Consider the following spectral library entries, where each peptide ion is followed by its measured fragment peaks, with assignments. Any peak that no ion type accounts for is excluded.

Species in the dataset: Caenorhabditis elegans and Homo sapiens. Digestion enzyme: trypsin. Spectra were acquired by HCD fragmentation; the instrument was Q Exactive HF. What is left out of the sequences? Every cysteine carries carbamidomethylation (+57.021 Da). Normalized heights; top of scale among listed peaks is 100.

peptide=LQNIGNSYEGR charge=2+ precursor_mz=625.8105
(101.071,46.9) "imm(Q)"
(112.087,29.2) "imm(R-NH3)"
(136.075,66.3) "imm(Y)"
(158.092,29.5) "y1-NH3"
(175.120,82.4) "y1"
(225.123,32.0) "b2-NH3"
(232.141,35.1) "y2"
(242.150,79.8) "b2"
(356.192,51.0) "b3"
(560.255,38.0) "y10-H2O++"
(782.342,100.0) "y7"
(895.425,33.4) "y8"
(1009.475,75.8) "y9"
Confidence in the match: near certain

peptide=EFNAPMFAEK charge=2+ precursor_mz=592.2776
(87.056,38.0) "imm(N)"
(102.056,17.3) "a1"
(120.081,65.9) "imm(F)"
(129.103,13.7) "y1-H2O"
(147.113,26.5) "y1"
(249.123,98.8) "a2"
(258.146,17.9) "y2-H2O"
(259.108,43.0) "b2-H2O"
(276.157,16.2) "y2"
(277.118,14.9) "b2"
(347.193,37.2) "y3"
(373.151,100.0) "b3-H2O"
(376.169,31.0) "int. PMF"
(447.207,22.1) "int. APMF"
(494.262,43.4) "y4"
(576.245,16.4) "int. PMFAE"
(625.303,15.1) "y5"
(722.355,75.5) "y6"
(907.432,13.8) "y8"
Confidence in the match: near certain

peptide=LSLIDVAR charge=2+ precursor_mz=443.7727
(72.082,8.9) "imm(V)"
(86.097,100.0) "imm(L/I)"
(158.092,2.3) "y1-NH3"
(171.113,2.0) "int. VA"
(173.129,23.6) "a2"
(175.119,12.2) "y1"
(183.113,4.3) "b2-H2O"
(187.108,3.1) "int. DV-CO"
(199.181,12.6) "int. LI-CO"
(201.124,14.6) "b2"
(215.103,1.8) "int. DV"
(227.175,3.3) "int. LI"
(229.132,3.0) "y2-NH3"
(246.155,1.9) "y2"
(296.197,6.2) "b3-H2O"
(345.225,14.9) "y3"
(460.252,17.4) "y4"
(573.336,15.8) "y5"
(686.421,11.2) "y6"
(773.453,13.0) "y7"
Confidence in the match: near certain